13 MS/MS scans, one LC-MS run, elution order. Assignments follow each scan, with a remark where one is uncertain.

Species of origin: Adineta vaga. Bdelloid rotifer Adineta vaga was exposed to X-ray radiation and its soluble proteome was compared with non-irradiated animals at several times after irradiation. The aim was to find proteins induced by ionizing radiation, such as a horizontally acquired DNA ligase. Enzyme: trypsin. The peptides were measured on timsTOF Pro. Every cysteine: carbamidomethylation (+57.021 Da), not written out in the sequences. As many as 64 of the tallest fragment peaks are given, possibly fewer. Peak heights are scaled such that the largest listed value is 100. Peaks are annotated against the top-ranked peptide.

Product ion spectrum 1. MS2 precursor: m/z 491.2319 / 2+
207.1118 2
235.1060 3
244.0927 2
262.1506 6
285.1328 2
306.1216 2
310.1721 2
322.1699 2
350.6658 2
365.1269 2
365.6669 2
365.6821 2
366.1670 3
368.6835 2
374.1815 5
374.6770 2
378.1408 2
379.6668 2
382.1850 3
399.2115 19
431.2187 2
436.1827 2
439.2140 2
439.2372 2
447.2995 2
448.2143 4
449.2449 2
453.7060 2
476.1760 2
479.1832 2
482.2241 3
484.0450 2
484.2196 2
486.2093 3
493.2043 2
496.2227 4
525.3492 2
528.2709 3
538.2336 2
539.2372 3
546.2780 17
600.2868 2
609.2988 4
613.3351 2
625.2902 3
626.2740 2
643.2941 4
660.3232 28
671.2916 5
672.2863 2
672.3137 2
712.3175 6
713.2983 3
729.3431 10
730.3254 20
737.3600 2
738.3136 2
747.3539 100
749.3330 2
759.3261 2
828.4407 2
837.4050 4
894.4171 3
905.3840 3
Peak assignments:
ion	m/z
y2+ +SR	262.1506
y3+ +H	399.2115
y4+ +F	546.2780
y5+ +N	660.3232
y6+ +S	747.3539
y6++	374.1815
y7+ +F	894.4171
b2+ +SF	235.1060
b4+ +SN	436.1827
y3-NH3+	382.1850
y4-H2O+	528.2709
y5-NH3+	643.2941
y6-H2O+	729.3431
y6-NH3+	730.3254
y6-NH3++	365.6669
a2+	207.1118
p-H2O++	482.2241
int FH	285.1328
int SNFH	486.2093
int FSNF	496.2227
Best hit: SFSNFHSR
Confidence in the match: 0.99

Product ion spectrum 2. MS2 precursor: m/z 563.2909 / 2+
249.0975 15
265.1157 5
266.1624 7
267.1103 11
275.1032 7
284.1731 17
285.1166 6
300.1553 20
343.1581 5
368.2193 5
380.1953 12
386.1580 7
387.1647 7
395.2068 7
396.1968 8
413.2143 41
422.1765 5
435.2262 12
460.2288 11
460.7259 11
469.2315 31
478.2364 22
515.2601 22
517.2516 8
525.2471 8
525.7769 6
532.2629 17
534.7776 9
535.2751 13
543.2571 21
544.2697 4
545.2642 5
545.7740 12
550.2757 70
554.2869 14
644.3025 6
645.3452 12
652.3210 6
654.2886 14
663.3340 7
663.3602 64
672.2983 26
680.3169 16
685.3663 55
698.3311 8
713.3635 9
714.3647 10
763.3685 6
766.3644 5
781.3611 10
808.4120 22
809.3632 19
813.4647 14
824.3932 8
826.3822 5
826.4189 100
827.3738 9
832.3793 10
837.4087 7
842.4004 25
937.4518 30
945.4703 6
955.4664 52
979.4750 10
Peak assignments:
ion	m/z
y2+ +HK	284.1731
y3+ +E	413.2143
y4+ +H	550.2757
y5+ +L	663.3602
y6+ +Y	826.4189
y7+ +E	955.4664
y7++	478.2364
y8++ +L	534.7776
b3+ +GLE	300.1553
b6+ +YLH	713.3635
b7+ +E	842.4004
b8+ +H	979.4750
y2-H2O+	266.1624
y3-H2O+	395.2068
y4-H2O+	532.2629
y5-H2O+	645.3452
y6-H2O+	808.4120
y7-H2O+	937.4518
y7-H2O++	469.2315
y8-H2O++	525.7769
b7-H2O+	824.3932
a6+	685.3663
p-H2O++	554.2869
int HE-H2O	249.0975
int HE	267.1103
int LHE	380.1953
int LHEH	517.2516
int EYLH	543.2571
Best hit: GLEYLHEHK
Confidence in the match: 0.99

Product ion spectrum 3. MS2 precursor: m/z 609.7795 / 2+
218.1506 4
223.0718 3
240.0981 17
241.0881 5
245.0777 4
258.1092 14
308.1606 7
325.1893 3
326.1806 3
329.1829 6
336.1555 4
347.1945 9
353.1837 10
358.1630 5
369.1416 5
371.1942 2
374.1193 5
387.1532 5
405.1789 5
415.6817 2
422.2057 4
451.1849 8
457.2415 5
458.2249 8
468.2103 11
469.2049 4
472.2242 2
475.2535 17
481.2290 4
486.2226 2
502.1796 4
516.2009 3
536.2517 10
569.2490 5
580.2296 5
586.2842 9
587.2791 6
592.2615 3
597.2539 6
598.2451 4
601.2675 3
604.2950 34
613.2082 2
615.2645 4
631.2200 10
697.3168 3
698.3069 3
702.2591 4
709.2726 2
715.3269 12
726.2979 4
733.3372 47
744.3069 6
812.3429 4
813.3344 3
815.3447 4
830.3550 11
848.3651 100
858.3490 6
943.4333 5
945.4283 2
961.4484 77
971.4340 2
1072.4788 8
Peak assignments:
ion	m/z
y2+ +AK	218.1506
y3+ +E	347.1945
y4+ +Q	475.2535
y5+ +E	604.2950
y6+ +E	733.3372
y7+ +D	848.3651
y8+ +L	961.4484
y8++	481.2290
b2+ +EQ	258.1092
b3+ +L	371.1942
b4+ +D	486.2226
b5+ +E	615.2645
b6+ +E	744.3069
y3-H2O+	329.1829
y4-H2O+	457.2415
y4-NH3+	458.2249
y5-H2O+	586.2842
y6-H2O+	715.3269
y7-H2O+	830.3550
y7-H2O++	415.6817
y8-H2O+	943.4333
y8-H2O++	472.2242
y9-NH3+	1072.4788
y9-H2O++	536.2517
b2-H2O+	240.0981
b3-H2O+	353.1837
b4-H2O+	468.2103
b5-H2O+	597.2539
b6-H2O+	726.2979
p-NH3++	601.2675
int DE	245.0777
int LDE	358.1630
int EEQ-H2O	369.1416
int DEE	374.1193
int EEQ	387.1532
int DEEQ	502.1796
Best hit: EQLDEEQEAK
Confidence in the match: 0.99

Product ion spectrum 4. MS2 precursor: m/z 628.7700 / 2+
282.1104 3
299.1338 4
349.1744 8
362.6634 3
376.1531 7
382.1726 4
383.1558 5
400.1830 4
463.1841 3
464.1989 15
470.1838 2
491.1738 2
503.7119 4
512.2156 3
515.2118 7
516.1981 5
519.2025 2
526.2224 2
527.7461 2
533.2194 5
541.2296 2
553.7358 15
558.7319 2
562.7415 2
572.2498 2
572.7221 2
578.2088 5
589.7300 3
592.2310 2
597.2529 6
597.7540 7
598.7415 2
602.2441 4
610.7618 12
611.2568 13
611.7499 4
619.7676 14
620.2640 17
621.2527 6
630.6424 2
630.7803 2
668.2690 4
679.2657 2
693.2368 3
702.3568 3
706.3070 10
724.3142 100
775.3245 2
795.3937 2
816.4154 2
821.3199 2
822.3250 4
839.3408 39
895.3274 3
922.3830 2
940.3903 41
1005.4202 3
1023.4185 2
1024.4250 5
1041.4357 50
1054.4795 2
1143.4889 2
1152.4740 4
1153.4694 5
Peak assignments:
ion	m/z
y3+ +SDK	349.1744
y4+ +D	464.1989
y6+ +PY	724.3142
y6++	362.6634
y7+ +D	839.3408
y8+ +T	940.3903
y9+ +T	1041.4357
b5+	533.2194
y6-H2O+	706.3070
y8-H2O+	922.3830
y9-H2O+	1023.4185
y9-H2O++	512.2156
y10-H2O++	562.7415
b3-H2O+	299.1338
b4-H2O+	400.1830
b5-H2O+	515.2118
b5-NH3+	516.1981
b7-H2O+	775.3245
p-H2O++	619.7676
int DPY	376.1531
int PYDS	463.1841
int DPYD	491.1738
int PYDSD	578.2088
p-H2O++ isotope	620.2640
Best hit: NTTTDPYDSDK
Confidence in the match: 0.99

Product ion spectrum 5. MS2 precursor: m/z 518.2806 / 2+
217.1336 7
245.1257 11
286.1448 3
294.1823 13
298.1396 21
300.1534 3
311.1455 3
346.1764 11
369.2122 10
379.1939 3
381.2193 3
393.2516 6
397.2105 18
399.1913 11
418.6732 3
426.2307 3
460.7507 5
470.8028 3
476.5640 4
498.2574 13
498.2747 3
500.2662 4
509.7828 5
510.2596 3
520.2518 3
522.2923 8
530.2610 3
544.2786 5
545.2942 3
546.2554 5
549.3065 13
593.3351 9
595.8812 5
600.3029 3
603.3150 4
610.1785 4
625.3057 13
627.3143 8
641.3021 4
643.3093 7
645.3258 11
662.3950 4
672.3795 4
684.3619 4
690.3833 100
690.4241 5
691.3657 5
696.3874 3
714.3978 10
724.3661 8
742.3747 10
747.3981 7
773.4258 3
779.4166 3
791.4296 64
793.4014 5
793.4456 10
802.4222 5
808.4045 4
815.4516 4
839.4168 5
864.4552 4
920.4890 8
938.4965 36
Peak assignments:
ion	m/z
y2+ +FK	294.1823
y3+ +V	393.2516
y4+ +E	522.2923
y5+ +A	593.3351
y6+ +P	690.3833
y7+ +T	791.4296
y8+ +F	938.4965
b2+ +PF	245.1257
b3+ +T	346.1764
b6+ +PAE	643.3093
b7+ +V	742.3747
y6-H2O+	672.3795
y7-H2O+	773.4258
y8-H2O+	920.4890
y8-H2O++	460.7507
b6-H2O+	625.3057
b7-H2O+	724.3661
a2+	217.1336
int PAE	298.1396
int AEV	300.1534
int PAEV	397.2105
int PAEVF	544.2786
Best hit: PFTPAEVFK
Confidence in the match: 0.99

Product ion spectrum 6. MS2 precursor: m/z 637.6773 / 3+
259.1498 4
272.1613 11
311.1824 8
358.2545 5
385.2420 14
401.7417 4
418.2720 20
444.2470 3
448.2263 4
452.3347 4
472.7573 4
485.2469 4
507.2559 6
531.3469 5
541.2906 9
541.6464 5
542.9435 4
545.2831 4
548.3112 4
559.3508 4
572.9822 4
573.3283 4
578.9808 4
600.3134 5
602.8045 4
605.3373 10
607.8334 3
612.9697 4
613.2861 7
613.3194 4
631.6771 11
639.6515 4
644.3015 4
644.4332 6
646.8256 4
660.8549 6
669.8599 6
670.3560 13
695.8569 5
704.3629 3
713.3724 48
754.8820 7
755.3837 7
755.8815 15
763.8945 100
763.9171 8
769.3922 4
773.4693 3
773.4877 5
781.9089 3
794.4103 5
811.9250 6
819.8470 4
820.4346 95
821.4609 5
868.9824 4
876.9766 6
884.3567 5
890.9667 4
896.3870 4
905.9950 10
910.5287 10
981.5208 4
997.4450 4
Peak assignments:
ion	m/z
y4+	418.2720
y5+ +I	531.3469
y6+ +I	644.4332
y7+ +E	773.4693
y8+ +H	910.5287
y10++ +NA	548.3112
y11++ +N	605.3373
y12++ +E	669.8599
y13++ +S	713.3724
y14++ +T	763.8945
y15++ +L	820.4346
y16++ +I	876.9766
b3+ +TGI	272.1613
b4+ +L	385.2420
b6+ +TS	573.3283
y12-H2O++	660.8549
y13-H2O++	704.3629
y14-H2O++	754.8820
y14-NH3++	755.3837
y15-NH3++	811.9250
b15-H2O++	781.9089
p-H2O+++	631.6771
Best hit: TGILTSENNAHEIISLAK
Confidence in the match: 0.99

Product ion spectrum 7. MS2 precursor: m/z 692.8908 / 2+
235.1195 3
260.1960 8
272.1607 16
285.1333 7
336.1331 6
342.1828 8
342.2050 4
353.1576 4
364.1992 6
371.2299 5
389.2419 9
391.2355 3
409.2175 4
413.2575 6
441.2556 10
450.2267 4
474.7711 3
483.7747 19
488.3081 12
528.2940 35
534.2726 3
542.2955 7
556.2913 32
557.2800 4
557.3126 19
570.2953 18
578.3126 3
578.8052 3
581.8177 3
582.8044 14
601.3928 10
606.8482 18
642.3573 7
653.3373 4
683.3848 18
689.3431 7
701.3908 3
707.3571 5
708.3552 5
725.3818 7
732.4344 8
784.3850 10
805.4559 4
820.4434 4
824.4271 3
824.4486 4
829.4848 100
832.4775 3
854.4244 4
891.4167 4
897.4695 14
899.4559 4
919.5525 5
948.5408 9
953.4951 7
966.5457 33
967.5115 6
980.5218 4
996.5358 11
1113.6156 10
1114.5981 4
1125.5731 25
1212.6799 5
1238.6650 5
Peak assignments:
ion	m/z
y2+ +LK	260.1960
y3+ +E	389.2419
y4+ +V	488.3081
y5+ +L	601.3928
y6+ +M	732.4344
y7+ +P	829.4848
y8+ +H	966.5457
y8++	483.7747
y9+ +F	1113.6156
y9++	557.3126
y10+ +V	1212.6799
y10++	606.8482
y11++ +A	642.3573
b3+ +TAV	272.1607
b5+ +FH	556.2913
b6+ +P	653.3373
b7+ +M	784.3850
b8+ +L	897.4695
b9+ +V	996.5358
b10+ +E	1125.5731
b11+ +L	1238.6650
y3-H2O+	371.2299
y8-H2O+	948.5408
y8-H2O++	474.7711
a5+	528.2940
int HP	235.1195
int FH	285.1333
int PML	342.1828
int LVE	342.2050
int PMLV	441.2556
int PMLVE	570.2953
int PMLVEL	683.3848
Best hit: TAVFHPMLVELK
Confidence in the match: 0.99

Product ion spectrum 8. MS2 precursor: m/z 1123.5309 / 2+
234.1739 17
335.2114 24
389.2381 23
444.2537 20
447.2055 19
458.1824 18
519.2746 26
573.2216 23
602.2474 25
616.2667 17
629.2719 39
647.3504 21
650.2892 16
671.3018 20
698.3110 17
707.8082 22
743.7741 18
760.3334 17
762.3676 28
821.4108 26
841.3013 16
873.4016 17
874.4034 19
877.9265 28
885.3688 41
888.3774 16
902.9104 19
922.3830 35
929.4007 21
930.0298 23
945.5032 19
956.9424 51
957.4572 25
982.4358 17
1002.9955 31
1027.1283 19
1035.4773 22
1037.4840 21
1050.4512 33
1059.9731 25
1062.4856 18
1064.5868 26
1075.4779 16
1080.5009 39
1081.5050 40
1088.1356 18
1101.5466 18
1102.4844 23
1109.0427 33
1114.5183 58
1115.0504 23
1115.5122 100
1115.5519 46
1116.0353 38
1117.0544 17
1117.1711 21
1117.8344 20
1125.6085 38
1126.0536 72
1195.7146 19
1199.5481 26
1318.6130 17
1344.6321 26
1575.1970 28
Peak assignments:
ion	m/z
y3+ +LEK	389.2381
y11+	1318.6130
y15++	877.9265
b5+	629.2719
b16++	929.4007
b18++ +LE	1050.4512
b9-NH3+	982.4358
p-H2O++	1114.5183
Best hit: EQSFHDAIACQDVQEVLEK
Confidence in the match: 0.45
Not ruled out: SGRSGGNSGKAGSSSFFSAGGGGGGR - 0.20

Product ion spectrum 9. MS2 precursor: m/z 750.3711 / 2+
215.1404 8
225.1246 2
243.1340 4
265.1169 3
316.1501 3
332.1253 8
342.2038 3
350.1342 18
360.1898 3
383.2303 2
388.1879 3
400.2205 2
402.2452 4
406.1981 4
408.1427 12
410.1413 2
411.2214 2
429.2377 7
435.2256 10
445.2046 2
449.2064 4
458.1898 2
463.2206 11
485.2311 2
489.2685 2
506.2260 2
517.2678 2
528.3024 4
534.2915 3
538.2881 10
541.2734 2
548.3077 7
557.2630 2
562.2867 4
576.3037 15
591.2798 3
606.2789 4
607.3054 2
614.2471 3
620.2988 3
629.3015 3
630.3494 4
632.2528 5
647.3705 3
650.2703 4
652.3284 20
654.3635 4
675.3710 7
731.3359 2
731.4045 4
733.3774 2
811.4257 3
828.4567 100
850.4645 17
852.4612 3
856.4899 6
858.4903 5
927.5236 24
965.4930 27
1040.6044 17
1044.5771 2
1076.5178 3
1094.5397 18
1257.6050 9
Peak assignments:
ion	m/z
y4+	538.2881
y5+ +N	652.3284
y7+ +VV	850.4645
y8+ +D	965.4930
y9+ +E	1094.5397
y10+ +Y	1257.6050
y10++	629.3015
b2+ +EL	243.1340
b3+ +Y	406.1981
b5+ +ED	650.2703
y6-H2O+	733.3774
y9-H2O+	1076.5178
y10-H2O++	620.2988
b2-H2O+	225.1246
b3-H2O+	388.1879
b5-H2O+	632.2528
b6-H2O+	731.3359
a2+	215.1404
int YED	408.1427
int NYLD	506.2260
Best hit: ELYEDVVNYLDK
Confidence in the match: 0.99

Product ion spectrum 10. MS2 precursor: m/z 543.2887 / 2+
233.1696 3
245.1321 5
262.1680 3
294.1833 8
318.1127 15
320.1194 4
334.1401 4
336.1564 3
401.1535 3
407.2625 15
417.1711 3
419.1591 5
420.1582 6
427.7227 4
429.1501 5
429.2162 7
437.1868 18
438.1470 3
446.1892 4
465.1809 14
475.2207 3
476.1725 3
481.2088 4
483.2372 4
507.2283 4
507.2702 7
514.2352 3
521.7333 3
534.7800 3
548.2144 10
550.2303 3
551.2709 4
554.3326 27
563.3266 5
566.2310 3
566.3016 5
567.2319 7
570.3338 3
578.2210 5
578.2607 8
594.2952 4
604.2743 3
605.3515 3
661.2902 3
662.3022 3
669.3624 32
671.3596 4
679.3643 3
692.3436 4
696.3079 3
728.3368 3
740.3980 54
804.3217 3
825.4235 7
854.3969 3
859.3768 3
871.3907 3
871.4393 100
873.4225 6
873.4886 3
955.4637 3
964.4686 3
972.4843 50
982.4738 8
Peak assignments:
ion	m/z
y2+ +FK	294.1833
y3+ +I	407.2625
y4+ +F	554.3326
y5+ +D	669.3624
y6+ +A	740.3980
y7+ +M	871.4393
y8+ +T	972.4843
y8-NH3+	955.4637
b5-H2O+	514.2352
p-NH3++	534.7800
int MAD	318.1127
int ADF	334.1401
int TMAD	419.1591
int MADF	465.1809
Best hit: LTMADFIFK
Confidence in the match: 0.99

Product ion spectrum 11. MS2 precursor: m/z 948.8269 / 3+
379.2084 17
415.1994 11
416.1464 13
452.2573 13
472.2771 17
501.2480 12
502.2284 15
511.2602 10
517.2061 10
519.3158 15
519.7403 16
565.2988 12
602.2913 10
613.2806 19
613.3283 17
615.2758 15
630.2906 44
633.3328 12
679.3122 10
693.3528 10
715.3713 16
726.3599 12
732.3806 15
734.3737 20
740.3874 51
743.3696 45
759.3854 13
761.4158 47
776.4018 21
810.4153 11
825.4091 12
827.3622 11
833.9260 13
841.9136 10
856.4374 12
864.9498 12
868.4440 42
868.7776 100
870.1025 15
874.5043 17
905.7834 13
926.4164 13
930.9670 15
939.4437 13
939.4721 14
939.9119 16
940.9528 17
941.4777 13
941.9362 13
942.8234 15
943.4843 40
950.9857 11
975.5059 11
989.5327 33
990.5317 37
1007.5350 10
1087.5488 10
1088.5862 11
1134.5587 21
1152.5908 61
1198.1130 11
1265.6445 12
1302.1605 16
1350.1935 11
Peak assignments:
ion	m/z
y9+	975.5059
y10+ +I	1088.5862
y11++ +H	613.3283
y14++ +ANG	734.3737
y22++	1198.1130
y24++ +HA	1302.1605
y24+++	868.4440
b3+ +LQH	379.2084
b6+ +AND	679.3122
b9++ +MID	519.7403
b15++	810.4153
y12-NH3+	1265.6445
y12-NH3++	633.3328
p-H2O+++	942.8234
y24+++ isotope	868.7776
Best hit: LQHANDMIDILIANGHIDSAEIAELK
Confidence in the match: 0.90

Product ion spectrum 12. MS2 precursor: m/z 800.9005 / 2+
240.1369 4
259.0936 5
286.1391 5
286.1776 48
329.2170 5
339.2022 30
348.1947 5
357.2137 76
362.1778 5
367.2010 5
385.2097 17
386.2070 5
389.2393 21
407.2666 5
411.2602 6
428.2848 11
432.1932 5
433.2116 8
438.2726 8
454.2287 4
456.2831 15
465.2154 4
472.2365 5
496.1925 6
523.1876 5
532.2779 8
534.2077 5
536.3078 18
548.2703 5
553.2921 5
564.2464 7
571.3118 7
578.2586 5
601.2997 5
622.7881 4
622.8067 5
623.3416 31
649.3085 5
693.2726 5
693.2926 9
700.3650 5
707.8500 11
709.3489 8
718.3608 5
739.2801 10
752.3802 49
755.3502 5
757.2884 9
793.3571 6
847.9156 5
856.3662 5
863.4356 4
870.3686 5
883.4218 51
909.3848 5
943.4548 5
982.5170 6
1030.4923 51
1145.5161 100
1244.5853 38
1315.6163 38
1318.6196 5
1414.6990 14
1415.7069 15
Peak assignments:
ion	m/z
y3+ +LEK	389.2393
y4+ +F	536.3078
y5+ +S	623.3416
y6+ +E	752.3802
y7+ +M	883.4218
y8+ +F	1030.4923
y9+ +D	1145.5161
y10+ +V	1244.5853
y10++	622.7881
y11+ +A	1315.6163
y12+ +V	1414.6990
y12++	707.8500
b3+ +SVV	286.1776
b4+ +A	357.2137
b5+ +V	456.2831
b6+ +D	571.3118
y7-H2O++	433.2116
y11-H2O++	649.3085
b4-H2O+	339.2022
b5-H2O+	438.2726
b6-H2O+	553.2921
b7-H2O+	700.3650
a4+	329.2170
a5+	428.2848
int AVD	286.1391
int SFL	348.1947
int VAVD	385.2097
int DFME	523.1876
y12+ isotope	1415.7069
Best hit: SVVAVDFMESFLEK
Confidence in the match: 0.65
Not ruled out: SVVAVDFMESFIEK - 0.30

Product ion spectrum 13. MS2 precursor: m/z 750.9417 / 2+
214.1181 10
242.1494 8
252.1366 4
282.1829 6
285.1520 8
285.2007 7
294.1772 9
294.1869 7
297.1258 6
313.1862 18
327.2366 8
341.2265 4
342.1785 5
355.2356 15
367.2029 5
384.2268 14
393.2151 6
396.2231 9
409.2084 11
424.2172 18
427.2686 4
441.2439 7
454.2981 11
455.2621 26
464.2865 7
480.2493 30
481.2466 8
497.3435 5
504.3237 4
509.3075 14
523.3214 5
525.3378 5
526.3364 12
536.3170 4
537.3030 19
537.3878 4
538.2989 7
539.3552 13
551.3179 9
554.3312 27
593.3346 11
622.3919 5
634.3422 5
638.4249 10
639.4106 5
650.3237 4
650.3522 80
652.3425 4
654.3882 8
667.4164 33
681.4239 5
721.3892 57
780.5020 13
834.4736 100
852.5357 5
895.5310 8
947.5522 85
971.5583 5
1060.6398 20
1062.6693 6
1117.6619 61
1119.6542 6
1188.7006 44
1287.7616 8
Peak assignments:
ion	m/z
y2+ +FK	294.1772
y3+ +D	409.2084
y4+ +A	480.2493
y5+ +L	593.3346
y6+ +G	650.3522
y7+ +A	721.3892
y8+ +L	834.4736
y9+ +I	947.5522
y10+ +I	1060.6398
y11+ +G	1117.6619
y12+ +A	1188.7006
y13+ +V	1287.7616
b2+ +VN	214.1181
b3+ +V	313.1862
b4+ +A	384.2268
b5+ +G	441.2439
b6+ +I	554.3312
b7+ +I	667.4164
b8+ +L	780.5020
b4-NH3+	367.2029
b5-NH3+	424.2172
b6-H2O+	536.3170
b6-NH3+	537.3030
a6+	526.3364
int AGI	242.1494
int NVAG	342.1785
int AGII	355.2356
Best hit: VNVAGIILAGLADFK
Confidence in the match: 0.99